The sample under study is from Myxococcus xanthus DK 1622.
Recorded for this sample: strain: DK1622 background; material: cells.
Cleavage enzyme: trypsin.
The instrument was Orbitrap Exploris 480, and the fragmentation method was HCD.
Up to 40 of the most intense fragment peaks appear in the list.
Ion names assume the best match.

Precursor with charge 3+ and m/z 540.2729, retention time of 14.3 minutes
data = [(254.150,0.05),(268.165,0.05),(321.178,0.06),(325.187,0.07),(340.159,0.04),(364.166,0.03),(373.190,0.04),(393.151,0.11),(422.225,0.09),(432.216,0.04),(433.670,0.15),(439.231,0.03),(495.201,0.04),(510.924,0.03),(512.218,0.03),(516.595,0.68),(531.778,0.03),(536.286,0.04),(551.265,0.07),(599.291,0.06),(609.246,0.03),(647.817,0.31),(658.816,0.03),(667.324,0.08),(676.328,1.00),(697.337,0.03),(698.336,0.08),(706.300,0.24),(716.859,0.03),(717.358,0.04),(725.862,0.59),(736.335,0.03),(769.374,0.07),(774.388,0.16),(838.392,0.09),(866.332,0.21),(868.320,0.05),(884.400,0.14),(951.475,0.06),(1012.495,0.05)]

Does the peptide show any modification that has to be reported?
No, none.

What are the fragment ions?
321.18	y3
422.23	y4
551.27	y5
698.34	y6
769.37	y7
884.40	y8
1012.50	y9
647.82	y13++
676.33	y14++
725.86	y15++
774.39	y16++
516.60	y16+++
268.17	b3
325.19	b4
536.29	b7
667.32	y14-H2O++
716.86	y15-H2O++
254.15	internal PVG
717.36	y15-H2O++ iso1

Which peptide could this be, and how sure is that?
{"APVGPGGAKDAFETSSK": "secure"}
Likely interfering peptide: LVC[Carbamidomethyl]PNMGC[Carbamidomethyl]K (2+, m/z 539.74): y3 364.17, b3 373.19, y4 495.20, y5 609.25, y6 706.30, y7 866.33